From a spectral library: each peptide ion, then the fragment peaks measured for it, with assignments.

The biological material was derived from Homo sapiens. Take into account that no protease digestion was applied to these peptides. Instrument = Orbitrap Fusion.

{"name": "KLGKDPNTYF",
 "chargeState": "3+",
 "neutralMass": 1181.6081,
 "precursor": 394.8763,
 "mz": [120.081,136.075,166.086,129.102,377.263,414.235,212.103,532.278,173.479,371.239,524.319,119.048,419.193,129.052,197.165,285.036,301.151,235.127,854.467,131.049,368.704,295.140,660.374,242.186,595.286,542.331,237.123,323.027,464.212,216.098,427.303,900.715,299.207,110.070,428.176,313.029,115.086,167.081,185.092,442.868,478.993,247.145,410.169,424.219,185.128,313.151,213.086,173.488,262.132,149.060,283.141,219.112,167.143,206.060,127.290,211.639],
 "intensity": [100,44,34,26,13,6,6,5,5,5,5,4,4,4,4,4,4,3,3,3,3,3,3,3,3,3,3,3,3,3,3,2,2,2,2,2,2,2,2,2,2,2,2,2,2,2,2,2,1,1,1,1,1,1,1,1],
 "assignment": ["imm. F","imm. Y","y1","","","int. LGKD","int. PN","","","","b5-H2O","","","","","","int. GKD","","b8","","b7-NH3(2+)","int. PNT-H2O","","b2","","b5","","","","int. NT","b4","","b3","","int. DPNT","","","","int. DP-CO","","","","","","","int. PNT","int. DP","","","","","","","","",""]}
Conf.: 0.99